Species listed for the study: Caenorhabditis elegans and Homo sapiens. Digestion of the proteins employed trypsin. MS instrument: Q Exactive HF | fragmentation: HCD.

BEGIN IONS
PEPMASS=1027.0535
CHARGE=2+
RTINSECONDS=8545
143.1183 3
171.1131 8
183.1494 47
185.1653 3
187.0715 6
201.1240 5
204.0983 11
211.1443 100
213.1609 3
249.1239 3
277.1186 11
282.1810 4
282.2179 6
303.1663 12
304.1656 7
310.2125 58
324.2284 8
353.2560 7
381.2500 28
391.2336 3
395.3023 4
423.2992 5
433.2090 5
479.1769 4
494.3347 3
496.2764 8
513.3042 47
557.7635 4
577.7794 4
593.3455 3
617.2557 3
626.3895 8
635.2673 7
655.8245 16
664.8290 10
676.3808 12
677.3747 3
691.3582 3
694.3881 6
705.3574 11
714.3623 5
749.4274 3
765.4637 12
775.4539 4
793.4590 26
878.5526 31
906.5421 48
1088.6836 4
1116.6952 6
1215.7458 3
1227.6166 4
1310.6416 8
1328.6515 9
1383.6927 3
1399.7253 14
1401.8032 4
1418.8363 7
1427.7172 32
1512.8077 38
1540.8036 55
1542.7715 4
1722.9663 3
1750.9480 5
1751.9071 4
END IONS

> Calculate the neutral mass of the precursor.
2052.092 Da, where the mass equals 2 times (m/z − 1.00728).

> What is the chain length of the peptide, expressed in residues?
19 residues.

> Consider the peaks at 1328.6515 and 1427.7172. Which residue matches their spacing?
A difference of 99.0657 is observed; it matches valine (V), residue mass 99.0684.

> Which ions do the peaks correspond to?
204.0983 y2; 303.1663 y3; 513.3042 y5; 626.3895 y6; 1418.8363 y13; 304.1656 b3; 433.2090 b4; 635.2673 b6; 557.7635 b10++; 1328.6515 b12; 664.8290 b12++; 1427.7172 b13; 714.3623 b13++; 1540.8036 b14; 1750.9480 b16; 187.0715 y2-NH3; 496.2764 y5-NH3; 1401.8032 y13-NH3; 617.2557 b6-H2O; 1310.6416 b12-H2O; 655.8245 b12-H2O++; 705.3574 b13-H2O++; 1399.7253 a13; 1512.8077 a14; 310.2125 internal VIP; 324.2284 internal IPL; 381.2500 internal PLVA; 423.2992 internal VIPL; 479.1769 internal FESD; 593.3455 internal PPREL; 694.3881 internal PPRELT

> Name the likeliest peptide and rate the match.
GVFESDPPRELTVIPLVAN
Certainty: 99%